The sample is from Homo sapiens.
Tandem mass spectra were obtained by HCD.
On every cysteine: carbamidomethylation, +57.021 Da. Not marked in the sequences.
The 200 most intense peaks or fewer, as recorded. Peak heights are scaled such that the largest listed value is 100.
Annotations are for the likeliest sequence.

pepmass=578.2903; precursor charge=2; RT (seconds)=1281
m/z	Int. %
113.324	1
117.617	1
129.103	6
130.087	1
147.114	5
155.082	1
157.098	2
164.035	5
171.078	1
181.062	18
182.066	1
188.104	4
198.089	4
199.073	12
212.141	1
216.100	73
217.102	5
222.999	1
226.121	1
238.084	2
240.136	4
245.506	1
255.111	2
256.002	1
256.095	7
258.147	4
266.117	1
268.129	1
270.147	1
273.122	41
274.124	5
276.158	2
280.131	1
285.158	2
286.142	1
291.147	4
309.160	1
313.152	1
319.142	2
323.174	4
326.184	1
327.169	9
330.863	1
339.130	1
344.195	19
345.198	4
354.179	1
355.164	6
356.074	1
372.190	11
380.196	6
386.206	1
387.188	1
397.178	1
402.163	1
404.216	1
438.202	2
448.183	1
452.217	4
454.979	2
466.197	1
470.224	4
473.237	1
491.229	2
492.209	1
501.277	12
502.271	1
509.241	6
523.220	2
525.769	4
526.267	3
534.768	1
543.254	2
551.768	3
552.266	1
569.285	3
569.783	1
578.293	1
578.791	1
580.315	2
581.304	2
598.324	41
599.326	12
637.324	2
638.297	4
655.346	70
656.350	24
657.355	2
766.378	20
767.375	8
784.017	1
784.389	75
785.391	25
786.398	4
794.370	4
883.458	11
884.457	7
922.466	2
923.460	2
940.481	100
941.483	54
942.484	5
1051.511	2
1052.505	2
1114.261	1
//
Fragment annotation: 147.114 -> y1 +K; 276.158 -> y2 +E; 404.216 -> y3 +Q; 598.324 -> y5 +PP; 655.346 -> y6 +G; 784.389 -> y7 +E; 883.458 -> y8 +V; 940.481 -> y9 +G; 216.100 -> b2 +SQ; 273.122 -> b3 +G; 372.190 -> b4 +V; 129.103 -> y1-H2O; 130.087 -> y1-NH3; 258.147 -> y2-H2O; 386.206 -> y3-H2O; 387.188 -> y3-NH3; 580.315 -> y5-H2O; 766.378 -> y7-H2O; 922.466 -> y9-H2O; 1051.511 -> y10-NH3; 525.769 -> y10-H2O^2; 198.089 -> b2-H2O; 199.073 -> b2-NH3; 255.111 -> b3-H2O; 256.095 -> b3-NH3; 354.179 -> b4-H2O; 355.164 -> b4-NH3; 188.104 -> a2; 344.195 -> a4; 569.285 -> parent-H2O^2; 578.293 -> parent^2; 155.082 -> int GP; 157.098 -> int GV; 226.121 -> int PQ; 268.129 -> int GVE-H2O; 285.158 -> int QGV; 286.142 -> int GVE; 323.174 -> int PPQ; 380.196 -> int GPPQ; 452.217 -> int PPQE; 217.102 -> b2 M+1; 274.124 -> b3 M+1; 345.198 -> a4 M+1; 526.267 -> y10-H2O^2 M+1; 569.783 -> parent-H2O^2 M+1; 578.791 -> parent^2 M+1; 599.326 -> y5 M+1; 656.350 -> y6 M+1; 657.355 -> y6 M+2; 767.375 -> y7-H2O M+1; 785.391 -> y7 M+1; 786.398 -> y7 M+2; 884.457 -> y8 M+1; 941.483 -> y9 M+1; 942.484 -> y9 M+2; 1052.505 -> y10-NH3 M+1
Peptide candidates:
1. SQGVEGPPQEK - confident
Mods: none
Molecular formula: C48H78N14O19
Theoretical neutral mass: 1154.5568 Da
Error: +8.0 ppm
Cleavages seen: 8 of 10
From protein: E3 ubiquitin-protein ligase RNF25 (RNF25, Q96BH1)
Organism: Homo sapiens
Neutral mass: 1154.566 Da
Residues the ladder does not order: S1-Q2